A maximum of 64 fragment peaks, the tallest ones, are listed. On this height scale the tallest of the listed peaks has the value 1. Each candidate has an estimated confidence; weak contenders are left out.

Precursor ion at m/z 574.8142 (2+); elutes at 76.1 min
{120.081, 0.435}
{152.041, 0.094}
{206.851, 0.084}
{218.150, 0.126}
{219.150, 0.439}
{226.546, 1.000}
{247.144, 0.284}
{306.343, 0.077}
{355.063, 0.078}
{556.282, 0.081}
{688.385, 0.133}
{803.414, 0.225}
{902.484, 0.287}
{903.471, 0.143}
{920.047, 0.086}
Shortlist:
  VFVDLLEDAK [fairly confident, 90%]
Mods: none | Cleavages seen: 4 of 9 | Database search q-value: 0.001 | Source protein: Carbohydrate ABC transporter substrate-binding protein, CUT1 family (SAMN02745226_01499, A0A1M7T3M6) | Organism: Fervidobacterium gondwanense
Ions assigned:
{120.081, 0.435} = F immonium
{152.041, 0.094} = n/a
{206.851, 0.084} = n/a
{218.150, 0.126} = y2
{219.150, 0.439} = a2
{226.546, 1.000} = n/a
{247.144, 0.284} = b2
{306.343, 0.077} = n/a
{355.063, 0.078} = n/a
{556.282, 0.081} = n/a
{688.385, 0.133} = y6
{803.414, 0.225} = y7
{902.484, 0.287} = y8
{903.471, 0.143} = n/a
{920.047, 0.086} = n/a

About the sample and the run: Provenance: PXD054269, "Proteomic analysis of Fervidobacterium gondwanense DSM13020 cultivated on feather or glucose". Sample organism: Fervidobacterium gondwanense DSM 13020. Sample conditions: strain: DSM 13020; genome: CP126501. The peptides come from proteins digested with trypsin. Recorded on Orbitrap Exploris 480.